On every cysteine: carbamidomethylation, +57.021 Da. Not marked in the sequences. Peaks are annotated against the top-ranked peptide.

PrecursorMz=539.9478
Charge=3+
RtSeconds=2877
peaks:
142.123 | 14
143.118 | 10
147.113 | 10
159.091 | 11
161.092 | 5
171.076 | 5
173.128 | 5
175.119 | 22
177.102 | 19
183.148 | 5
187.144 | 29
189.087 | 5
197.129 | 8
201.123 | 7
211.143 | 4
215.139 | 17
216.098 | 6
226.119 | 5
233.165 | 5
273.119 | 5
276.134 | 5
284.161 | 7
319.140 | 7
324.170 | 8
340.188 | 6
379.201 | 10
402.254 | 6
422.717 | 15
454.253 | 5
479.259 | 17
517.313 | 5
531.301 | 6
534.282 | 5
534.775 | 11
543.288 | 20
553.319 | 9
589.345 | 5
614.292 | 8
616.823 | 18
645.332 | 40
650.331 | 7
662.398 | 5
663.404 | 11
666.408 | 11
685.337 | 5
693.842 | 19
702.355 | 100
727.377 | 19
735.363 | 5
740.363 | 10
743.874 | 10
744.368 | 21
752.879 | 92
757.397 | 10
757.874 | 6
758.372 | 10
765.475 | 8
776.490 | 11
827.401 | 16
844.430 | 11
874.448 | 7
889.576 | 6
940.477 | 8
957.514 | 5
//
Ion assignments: 175.119: y1; 402.254: y3; 531.301: y4; 757.397: y6; 379.201: y6++; 844.430: y7; 422.717: y7++; 957.514: y8; 479.259: y8++; 543.288: y9++; 616.823: y10++; 645.332: y11++; 702.355: y12++; 752.879: y13++; 215.139: b2; 740.363: y6-NH3; 827.401: y7-NH3; 534.775: y9-NH3++; 693.842: y12-NH3++; 743.874: y13-H2O++; 744.368: y13-NH3++; 197.129: b2-H2O; 187.144: a2; 173.128: int(IS-CO); 201.123: int(IS); 216.098: int(TN); 273.119: int(TNG); 276.134: int(FQ); 319.140: int(NGF)
Peptide candidates:
1) ITNGFQISPEEARR: confident
Modifications: none
Theoretical neutral mass: 1616.8271 Da
Bond coverage: 11 of 13
Specificity: one end was not made by the enzyme
Order taken from the database: P9-E10, A12-R13

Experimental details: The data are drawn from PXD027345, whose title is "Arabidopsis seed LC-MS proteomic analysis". The sample comes from Arabidopsis thaliana. Enzyme: trypsin. Measured on Q Exactive HF (HCD).